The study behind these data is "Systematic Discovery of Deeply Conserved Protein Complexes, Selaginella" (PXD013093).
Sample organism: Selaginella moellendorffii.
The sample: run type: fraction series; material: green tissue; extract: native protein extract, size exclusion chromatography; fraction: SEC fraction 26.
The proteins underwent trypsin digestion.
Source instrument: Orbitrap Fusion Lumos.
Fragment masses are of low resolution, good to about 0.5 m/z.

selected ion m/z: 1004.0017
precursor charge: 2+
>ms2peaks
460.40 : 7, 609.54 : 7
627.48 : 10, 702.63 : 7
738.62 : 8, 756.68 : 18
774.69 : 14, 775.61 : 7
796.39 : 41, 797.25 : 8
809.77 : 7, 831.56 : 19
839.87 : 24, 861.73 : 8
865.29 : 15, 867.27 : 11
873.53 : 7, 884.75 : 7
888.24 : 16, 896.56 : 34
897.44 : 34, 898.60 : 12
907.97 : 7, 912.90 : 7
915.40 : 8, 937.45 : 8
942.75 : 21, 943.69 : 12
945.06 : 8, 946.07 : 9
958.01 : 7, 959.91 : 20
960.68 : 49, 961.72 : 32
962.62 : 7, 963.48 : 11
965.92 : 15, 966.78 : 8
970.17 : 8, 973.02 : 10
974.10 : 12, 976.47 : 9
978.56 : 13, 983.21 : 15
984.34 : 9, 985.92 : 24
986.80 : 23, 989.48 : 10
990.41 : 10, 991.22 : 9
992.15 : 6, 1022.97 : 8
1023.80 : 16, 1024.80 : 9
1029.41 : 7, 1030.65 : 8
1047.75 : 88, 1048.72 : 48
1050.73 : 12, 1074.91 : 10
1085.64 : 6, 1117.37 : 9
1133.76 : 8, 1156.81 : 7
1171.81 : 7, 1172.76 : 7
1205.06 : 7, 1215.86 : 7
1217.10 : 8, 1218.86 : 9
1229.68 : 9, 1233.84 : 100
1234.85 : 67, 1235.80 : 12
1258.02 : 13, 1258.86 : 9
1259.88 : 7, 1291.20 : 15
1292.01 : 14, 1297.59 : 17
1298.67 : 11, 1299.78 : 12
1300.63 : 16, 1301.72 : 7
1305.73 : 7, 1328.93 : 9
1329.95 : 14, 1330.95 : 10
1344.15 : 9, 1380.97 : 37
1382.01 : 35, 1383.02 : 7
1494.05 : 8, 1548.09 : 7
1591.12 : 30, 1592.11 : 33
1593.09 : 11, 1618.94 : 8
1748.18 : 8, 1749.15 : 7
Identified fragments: y4 at 460.40 | y6 +EL at 702.63 | y7 +E at 831.56 | y8 +E at 960.68 | y9 +S at 1047.75 | y10 +W at 1233.84 | y11 +F at 1380.97 | y12 +L at 1494.05 | y13 +P at 1591.12 | y13++ at 796.39 | y14++ +S at 839.87 | b6 at 627.48 | b7 +F at 774.69 | b11 at 1305.73 | b14 +ELA at 1618.94 | y10-H2O at 1215.86 | y12-H2O++ at 738.62 | b6-H2O at 609.54 | b7-H2O at 756.68 | b8-H2O or y8-H2O at 942.75 | b7 isotope at 775.61 | y8 isotope at 961.72 | y9 isotope at 1048.72 | y10 isotope at 1234.85 | y11 isotope at 1382.01 | y13 isotope at 1592.11
Interpretation: TLDSPLFWSEEELAELK
Estimated probability: 0.99
Modified residues: none | Calculated mass: 2005.9884 Da | Precursor error: +0.2 ppm | Explained intensity: 48% | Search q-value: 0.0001 | Order taken from the database: T1-D3, E12-L13, E15-K17